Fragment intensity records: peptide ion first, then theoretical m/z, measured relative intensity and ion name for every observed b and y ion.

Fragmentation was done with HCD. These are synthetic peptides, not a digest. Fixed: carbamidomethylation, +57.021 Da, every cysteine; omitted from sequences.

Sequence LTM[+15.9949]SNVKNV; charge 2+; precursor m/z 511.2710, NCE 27
(118.086 10.00) (y1)
(215.139 50.00) (b2)
(232.129 37.01) (y2)
(360.224 36.01) (y3)
(362.174 7.00) (b3)
(404.205 31.01) (y7++)
(449.206 4.00) (b4)
(452.731 25.00) (b8++)
(454.729 52.98) (y8++)
(459.293 8.00) (y4)
(563.249 7.00) (b5)
(573.336 8.00) (y5)
(660.367 46.00) (y6)
(662.318 29.00) (b6)
(790.413 23.00) (b7)
(807.403 100.00) (y7)
(904.456 12.00) (b8)
(908.451 38.99) (y8)

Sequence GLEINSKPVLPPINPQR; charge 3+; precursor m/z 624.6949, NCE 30
(171.113 13.00) (b2)
(175.119 3.00) (y1)
(300.155 12.00) (b3)
(362.709 11.00) (y6++)
(400.230 5.00) (y3)
(411.235 100.00) (y7++)
(413.239 4.00) (b4)
(467.777 1.00) (y8++)
(514.273 7.00) (y4)
(565.838 1.00) (y10++)
(627.357 5.00) (y5)
(724.410 42.99) (y6)
(730.423 2.00) (y13++)
(742.409 5.00) (b7)
(821.463 62.01) (y7)
(851.486 1.00) (y15++)
(934.547 4.00) (y8)
(938.531 10.00) (b9)
(1033.615 5.00) (y9)
(1051.615 10.00) (b10)
(1130.668 13.00) (y10)

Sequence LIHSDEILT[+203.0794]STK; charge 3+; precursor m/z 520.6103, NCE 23
(147.113 1.00) (y1)
(227.175 6.00) (b2)
(248.160 3.00) (y2)
(335.193 6.00) (y3)
(364.234 29.00) (b3)
(451.266 4.00) (b4)
(461.256 1.00) (b8++)
(566.293 100.00) (b5)
(639.320 6.00) (y4)
(695.336 18.01) (b6)
(752.404 9.00) (y5)
(808.420 11.00) (b7)
(921.504 4.00) (b8)
(994.530 11.00) (y7)

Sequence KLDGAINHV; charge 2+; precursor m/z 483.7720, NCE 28
(118.086 1.18) (y1)
(242.186 17.65) (b2)
(255.145 44.69) (y2)
(357.213 16.47) (b3)
(369.188 27.05) (y3)
(425.233 61.17) (b8++)
(482.272 10.59) (y4)
(485.272 8.24) (b5)
(553.309 4.71) (y5)
(598.356 10.59) (b6)
(610.331 37.65) (y6)
(712.399 56.46) (b7)
(725.358 100.00) (y7)
(838.442 67.03) (y8)
(849.458 10.59) (b8)

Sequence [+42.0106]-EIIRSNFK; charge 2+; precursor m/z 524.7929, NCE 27
(147.113 45.00) (y1)
(285.145 20.00) (b2)
(294.181 18.99) (y2)
(326.182 2.00) (y5++)
(378.206 1.00) (b6++)
(382.724 10.00) (y6++)
(398.229 2.00) (b3)
(408.224 2.00) (y3)
(439.266 100.00) (y7++)
(451.740 4.00) (b7++)
(495.256 10.00) (y4)
(554.330 11.00) (b4)
(641.362 4.00) (b5)
(651.357 20.00) (y5)
(755.405 52.98) (b6)
(764.441 29.00) (y6)
(877.525 17.00) (y7)
(902.473 56.01) (b7)

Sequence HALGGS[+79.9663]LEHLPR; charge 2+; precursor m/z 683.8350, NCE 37
(175.119 56.98) (y1)
(209.103 100.00) (b2)
(272.172 35.01) (y2)
(322.187 9.00) (b3)
(385.256 7.00) (y3)
(522.315 23.00) (y4)
(651.357 8.00) (y5)
(764.441 9.00) (y6)

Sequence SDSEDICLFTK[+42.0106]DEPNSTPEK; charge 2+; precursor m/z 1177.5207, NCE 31
(373.208 87.99) (y3)
(474.256 12.00) (y4)
(534.168 54.00) (b5)
(647.252 28.00) (b6)
(772.384 100.00) (y7)
(807.283 11.00) (b7)
(901.426 49.00) (y8)
(1016.453 39.99) (y9)
(1186.559 30.00) (y10)
(1287.606 72.02) (y11)
(1434.675 73.00) (y12)
(1547.759 11.00) (y13)
(1707.789 27.00) (y14)

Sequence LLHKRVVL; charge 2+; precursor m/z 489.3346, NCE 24
(227.175 5.00) (b2)
(231.170 3.00) (y2)
(364.234 13.00) (b3)
(374.253 5.00) (b6++)
(376.250 100.00) (y6++)
(423.787 58.98) (b7++)
(432.793 28.00) (y7++)
(486.340 8.00) (y4)
(492.329 3.00) (b4)
(614.435 18.99) (y5)
(648.430 2.00) (b5)
(747.499 3.00) (b6)
(751.494 21.00) (y6)
(846.567 1.00) (b7)
(864.578 2.00) (y7)

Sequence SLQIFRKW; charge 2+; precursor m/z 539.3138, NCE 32
(201.123 30.00) (b2)
(205.097 14.00) (y1)
(329.182 24.00) (b3)
(333.192 7.00) (y2)
(375.227 2.00) (y5++)
(439.256 25.00) (y6++)
(442.266 3.00) (b4)
(489.293 9.00) (y3)
(495.798 13.00) (y7++)
(636.362 64.99) (y4)
(745.436 5.00) (b6)
(749.446 91.99) (y5)
(873.531 11.00) (b7)
(877.504 100.00) (y6)

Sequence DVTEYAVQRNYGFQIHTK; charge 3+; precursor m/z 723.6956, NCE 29
(147.113 70.61) (y1)
(215.103 58.84) (b2)
(248.160 11.77) (y2)
(316.150 17.65) (b3)
(385.219 29.42) (y3)
(497.261 5.88) (y8++)
(554.283 5.88) (y9++)
(632.333 17.65) (y10++)
(696.363 29.42) (y11++)
(745.897 35.30) (y12++)
(781.415 58.84) (y13++)
(830.452 17.65) (y7)
(862.947 88.23) (y14++)
(927.468 47.07) (y15++)
(977.992 100.00) (y16++)

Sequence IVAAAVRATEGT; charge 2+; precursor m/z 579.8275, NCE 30
(120.066 9.00) (y1)
(177.087 5.00) (y2)
(213.160 43.99) (b2)
(284.197 15.00) (b3)
(355.234 4.00) (b4)
(426.271 2.00) (b5)
(634.315 7.00) (y6)
(681.441 1.00) (b7)
(733.384 13.00) (y7)
(804.421 18.99) (y8)
(853.525 3.00) (b9)
(875.458 21.00) (y9)
(946.495 100.00) (y10)
(982.568 4.00) (b10)
(1045.564 7.00) (y11)

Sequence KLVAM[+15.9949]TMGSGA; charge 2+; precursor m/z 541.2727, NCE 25
(147.076 100.00) (y2)
(234.108 31.01) (y3)
(242.186 11.00) (b2)
(291.130 29.00) (y4)
(330.691 6.00) (b6++)
(341.255 43.99) (b3)
(396.211 4.00) (b7++)
(412.292 18.01) (b4)
(422.170 13.00) (y5)
(424.722 12.00) (b8++)
(468.238 15.00) (b9++)
(496.749 21.00) (b10++)
(559.327 28.00) (b5)
(660.375 20.00) (b6)
(670.253 8.00) (y7)
(741.291 18.01) (y8)
(791.415 48.00) (b7)
(840.359 4.00) (y9)
(848.437 35.01) (b8)
(935.469 58.98) (b9)
(992.490 20.00) (b10)

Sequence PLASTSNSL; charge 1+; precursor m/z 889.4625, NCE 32
(211.144 83.98) (b2)
(219.134 8.00) (y2)
(282.181 100.00) (b3)
(333.177 9.00) (y3)
(369.213 52.98) (b4)
(420.209 9.00) (y4)
(470.261 18.01) (b5)
(557.293 14.00) (b6)
(608.289 18.99) (y6)
(671.336 20.00) (b7)
(679.326 11.00) (y7)
(758.368 18.99) (b8)
(792.410 4.00) (y8)